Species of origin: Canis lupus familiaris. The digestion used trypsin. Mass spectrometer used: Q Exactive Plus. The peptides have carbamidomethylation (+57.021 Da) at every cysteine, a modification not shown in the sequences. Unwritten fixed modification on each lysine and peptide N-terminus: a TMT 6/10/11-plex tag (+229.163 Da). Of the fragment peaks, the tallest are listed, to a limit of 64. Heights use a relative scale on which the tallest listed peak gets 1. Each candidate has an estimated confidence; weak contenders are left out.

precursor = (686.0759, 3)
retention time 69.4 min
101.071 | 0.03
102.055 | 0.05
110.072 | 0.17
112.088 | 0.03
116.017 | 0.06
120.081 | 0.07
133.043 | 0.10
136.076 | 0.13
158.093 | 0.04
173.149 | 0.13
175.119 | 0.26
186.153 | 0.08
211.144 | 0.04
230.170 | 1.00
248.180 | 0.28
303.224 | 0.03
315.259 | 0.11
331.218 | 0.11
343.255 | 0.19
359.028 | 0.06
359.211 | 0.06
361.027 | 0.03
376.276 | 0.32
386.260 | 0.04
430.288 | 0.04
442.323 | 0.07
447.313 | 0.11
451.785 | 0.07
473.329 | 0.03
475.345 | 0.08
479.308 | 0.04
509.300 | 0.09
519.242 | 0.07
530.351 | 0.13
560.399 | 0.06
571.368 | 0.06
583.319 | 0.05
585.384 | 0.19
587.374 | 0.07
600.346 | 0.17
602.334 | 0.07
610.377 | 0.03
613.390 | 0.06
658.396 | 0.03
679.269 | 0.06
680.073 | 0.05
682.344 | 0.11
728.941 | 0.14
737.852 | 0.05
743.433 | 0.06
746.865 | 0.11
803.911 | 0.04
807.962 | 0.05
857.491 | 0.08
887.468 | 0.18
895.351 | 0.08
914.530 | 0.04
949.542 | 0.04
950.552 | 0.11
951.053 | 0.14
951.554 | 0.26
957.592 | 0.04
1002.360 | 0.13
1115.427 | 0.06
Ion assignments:
mz,ion
175.119,y1 +R
600.346,y6
479.308,y7++ +K
585.384,y9++ +LV
743.433,y13++
807.962,y14++ +E
857.491,y15++ +V
343.255,b1 +L
442.323,b2 +V
571.368,b3 +E
658.396,b4 +S
887.468,b7 +GGD
728.941,b10++ +LVK
158.093,y1-NH3
583.319,y6-NH3
315.259,a1
680.073,prec-H2O+++
102.055,E immonium
112.088,R-NH3 immonium
230.170,whole tag
Shortlist:
- LVESGGDLVKPAGSLR [near certain]
Error: -1.7 ppm
Matched intensity: 42%
Backbone bonds with an ion: 8 of 15
Termini: one end was not made by the enzyme